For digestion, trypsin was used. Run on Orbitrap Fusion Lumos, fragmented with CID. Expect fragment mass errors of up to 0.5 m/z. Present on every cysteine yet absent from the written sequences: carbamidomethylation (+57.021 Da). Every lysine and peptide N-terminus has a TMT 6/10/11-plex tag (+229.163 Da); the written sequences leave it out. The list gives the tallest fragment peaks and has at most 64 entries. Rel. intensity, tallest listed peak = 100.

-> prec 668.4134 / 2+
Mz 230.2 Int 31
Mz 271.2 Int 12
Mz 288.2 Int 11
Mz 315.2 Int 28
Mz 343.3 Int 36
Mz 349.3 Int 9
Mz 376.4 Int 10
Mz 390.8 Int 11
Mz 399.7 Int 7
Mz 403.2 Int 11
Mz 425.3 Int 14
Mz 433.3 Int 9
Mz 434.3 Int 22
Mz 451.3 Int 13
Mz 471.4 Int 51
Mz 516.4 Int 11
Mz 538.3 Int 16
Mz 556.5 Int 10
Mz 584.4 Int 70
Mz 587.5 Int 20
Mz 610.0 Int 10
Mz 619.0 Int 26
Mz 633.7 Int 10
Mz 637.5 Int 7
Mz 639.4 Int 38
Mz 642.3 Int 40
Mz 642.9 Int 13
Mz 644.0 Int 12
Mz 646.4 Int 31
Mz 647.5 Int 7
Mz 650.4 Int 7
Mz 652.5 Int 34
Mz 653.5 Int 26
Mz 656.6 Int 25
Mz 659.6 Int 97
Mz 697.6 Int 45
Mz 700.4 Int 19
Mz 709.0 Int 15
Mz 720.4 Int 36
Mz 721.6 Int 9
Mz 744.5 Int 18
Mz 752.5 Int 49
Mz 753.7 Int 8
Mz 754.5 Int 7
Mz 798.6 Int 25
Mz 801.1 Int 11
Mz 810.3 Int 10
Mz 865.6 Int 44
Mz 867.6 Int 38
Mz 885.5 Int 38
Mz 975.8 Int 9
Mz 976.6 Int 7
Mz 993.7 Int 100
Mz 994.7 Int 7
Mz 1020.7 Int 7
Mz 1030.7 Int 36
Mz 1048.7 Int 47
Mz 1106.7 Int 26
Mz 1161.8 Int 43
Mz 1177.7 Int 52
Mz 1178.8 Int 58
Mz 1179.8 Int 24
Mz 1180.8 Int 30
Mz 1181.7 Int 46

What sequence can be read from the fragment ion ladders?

Precursor neutral mass is 1334.812 Da (m/z 668.4134, charge state 2+).

y series read C-terminus first; origin at water plus a proton (19.018):
y2 288.2: +269.2 = a gap, perhaps L/I + R
y3 451.3: +163.1 = Y
y4 538.3: +87.0 = S
y5 639.4: +101.1 = T
y6 752.5: +113.1 = L/I
y7 865.6: +113.1 = L/I
y8 993.7: +128.1 = Q
What is left from the last y ion to MH+: 342.1 = L/I with the terminal +229.16

b series from the N-terminal end, starting value H+ (1.007):
b1 343.3: +342.3 = L/I with the terminal +229.16
b2 471.4: +128.1 = Q
b3 584.4: +113.0 = L/I
b4 697.6: +113.2 = L/I
b5 798.6: +101.0 = T
b6 885.5: +86.9 = S
b7 1048.7: +163.2 = Y
b8 1161.8: +113.1 = L/I
Going from the last b ion to the whole peptide (MH+ minus water): 156.0 = R

The peptide in the match is LQILTSYLR, at 1334.812 Da by calculation. The masses do not tell L from I, so that choice is not read from the ladders.

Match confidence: 0.99
Annotation: y8 993.7; prec-H2O²⁺ 659.6; b3 584.4; b2 471.4; y6 752.5; b7 1048.7; b4 697.6; y7 865.6; b8 1161.8; b6 885.5; y5 639.4; b6-H2O 867.6; b7-H2O 1030.7; b1 343.3; a1 315.2; b5 798.6; y3-NH3 434.3; y4 538.3; y3 451.3; y2-NH3 271.2; y2 288.2; a3 556.5; y3-H2O or y7²⁺ 433.3; y8 iso1 994.7; a7 1020.7